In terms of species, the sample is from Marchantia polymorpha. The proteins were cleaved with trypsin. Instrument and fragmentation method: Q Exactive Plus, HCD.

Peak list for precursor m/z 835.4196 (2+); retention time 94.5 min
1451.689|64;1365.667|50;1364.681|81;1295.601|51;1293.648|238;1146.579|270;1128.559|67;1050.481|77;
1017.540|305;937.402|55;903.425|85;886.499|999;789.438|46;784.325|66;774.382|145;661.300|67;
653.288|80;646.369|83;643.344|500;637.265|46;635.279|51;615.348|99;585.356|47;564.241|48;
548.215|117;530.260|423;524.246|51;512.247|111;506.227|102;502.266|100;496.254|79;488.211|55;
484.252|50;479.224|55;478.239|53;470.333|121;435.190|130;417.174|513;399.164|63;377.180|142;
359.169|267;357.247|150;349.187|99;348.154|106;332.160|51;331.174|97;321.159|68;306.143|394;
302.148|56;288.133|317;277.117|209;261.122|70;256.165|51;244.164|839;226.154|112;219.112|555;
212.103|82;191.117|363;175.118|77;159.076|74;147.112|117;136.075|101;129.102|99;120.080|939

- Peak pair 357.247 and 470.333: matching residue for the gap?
  It works out to 113.086, which fits leucine or isoleucine (L/I) (residue mass 113.084).

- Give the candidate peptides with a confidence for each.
  FASAFEMPGFDIIPK - 0.99

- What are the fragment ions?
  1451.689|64 n/a;1365.667|50 n/a;1364.681|81 y_12;1295.601|51 n/a;1293.648|238 y_11;1146.579|270 y_10;1128.559|67 y_10-H2O;1050.481|77 n/a;
1017.540|305 y_9;937.402|55 n/a;903.425|85 n/a;886.499|999 y_8;789.438|46 n/a;784.325|66 b_7;774.382|145 n/a;661.300|67 n/a;
653.288|80 b_6;646.369|83 n/a;643.344|500 internal PGFDII;637.265|46 n/a;635.279|51 b_6-H2O;615.348|99 n/a;585.356|47 y_5;564.241|48 n/a;
548.215|117 n/a;530.260|423 internal PGFDI;524.246|51 b_5;512.247|111 n/a;506.227|102 n/a;502.266|100 n/a;496.254|79 a_5;488.211|55 n/a;
484.252|50 n/a;479.224|55 n/a;478.239|53 n/a;470.333|121 y_4;435.190|130 n/a;417.174|513 internal PGFD;399.164|63 n/a;377.180|142 b_4;
359.169|267 b_4-H2O;357.247|150 y_3;349.187|99 a_4;348.154|106 internal AFE;332.160|51 n/a;331.174|97 n/a;321.159|68 n/a;306.143|394 b_3;
302.148|56 internal PGF;288.133|317 b_3-H2O;277.117|209 internal FE;261.122|70 n/a;256.165|51 n/a;244.164|839 y_2;226.154|112 y_2-H2O;219.112|555 b_2;
212.103|82 n/a;191.117|363 a_2;175.118|77 n/a;159.076|74 internal AS;147.112|117 y_1;136.075|101 n/a;129.102|99 y_1-H2O;120.080|939 immonium F

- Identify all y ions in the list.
  y1, y2, y3, y4, y5, y8, y9, y10, y11 and y12.